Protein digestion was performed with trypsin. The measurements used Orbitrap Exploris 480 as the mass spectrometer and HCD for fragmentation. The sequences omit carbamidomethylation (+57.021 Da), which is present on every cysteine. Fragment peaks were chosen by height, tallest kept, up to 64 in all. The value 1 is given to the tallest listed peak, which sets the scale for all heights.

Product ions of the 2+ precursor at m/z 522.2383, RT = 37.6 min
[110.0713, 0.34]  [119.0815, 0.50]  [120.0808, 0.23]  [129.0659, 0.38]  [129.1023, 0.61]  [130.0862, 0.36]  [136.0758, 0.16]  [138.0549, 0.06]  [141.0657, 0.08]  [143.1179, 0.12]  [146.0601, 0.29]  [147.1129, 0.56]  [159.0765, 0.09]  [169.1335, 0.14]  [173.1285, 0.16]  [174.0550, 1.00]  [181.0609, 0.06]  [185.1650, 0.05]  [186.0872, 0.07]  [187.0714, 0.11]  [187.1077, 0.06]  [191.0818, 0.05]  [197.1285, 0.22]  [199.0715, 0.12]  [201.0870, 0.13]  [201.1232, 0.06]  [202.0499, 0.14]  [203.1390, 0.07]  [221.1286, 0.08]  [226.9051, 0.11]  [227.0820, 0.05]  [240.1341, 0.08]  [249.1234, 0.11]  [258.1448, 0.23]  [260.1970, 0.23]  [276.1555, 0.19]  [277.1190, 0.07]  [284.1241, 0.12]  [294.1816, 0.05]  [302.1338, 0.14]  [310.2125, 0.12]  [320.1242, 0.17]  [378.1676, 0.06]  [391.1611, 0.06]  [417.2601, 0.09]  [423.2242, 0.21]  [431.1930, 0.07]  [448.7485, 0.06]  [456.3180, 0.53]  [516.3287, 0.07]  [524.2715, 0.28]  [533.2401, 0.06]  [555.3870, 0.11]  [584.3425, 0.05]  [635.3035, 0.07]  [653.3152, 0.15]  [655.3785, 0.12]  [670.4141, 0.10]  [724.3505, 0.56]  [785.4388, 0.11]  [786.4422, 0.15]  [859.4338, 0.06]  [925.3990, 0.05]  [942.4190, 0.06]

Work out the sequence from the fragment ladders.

From precursor m/z 522.2383 and charge 2+, the neutral mass comes to 1042.462 Da.

y ladder from the C-terminus, baseline water + proton = 19.018:
y1 147.1129: +128.0951 = K
y2 276.1555: +129.0426 = E
y3 423.2242: +147.0687 = F
y4 524.2715: +101.0473 = T
y5 653.3152: +129.0437 = E
y6 724.3505: +71.0353 = A
y? 942.4190: +218.0685 = maybe A + M(+15.99), or M + S; order not shown
The last y ion falls 101.05 short of MH+, which corresponds to T

b series read N-terminus first; origin at a proton (1.007):
b? 320.1242: +319.1169 = a gap that this step does not resolve
b? 391.1611: +71.0369 = A

Partial sequence: T<gap 218.0685>AETFEK.

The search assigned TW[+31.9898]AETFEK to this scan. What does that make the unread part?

The gap of 218.0685 is W[+31.9898], calculated 218.069.
Total: 1042.461 Da calculated, 1042.462 Da from the precursor.

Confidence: fairly confident, 90%
Peaks accounted for: y(1) at 147.11, y(2) at 276.16, y(3) at 423.22, y(4) at 524.27, y(5) at 653.32, y(6) at 724.35, y(7) at 942.42, b(2) at 320.12, b(3) at 391.16, y(1)-H2O at 129.10, y(1)-NH3 at 130.09, y(2)-H2O at 258.14, y(5)-H2O at 635.30, y(7)-NH3 at 925.40, AET-H2O internal at 284.12, AET internal at 302.13, ETF internal at 378.17, imm(F) at 120.08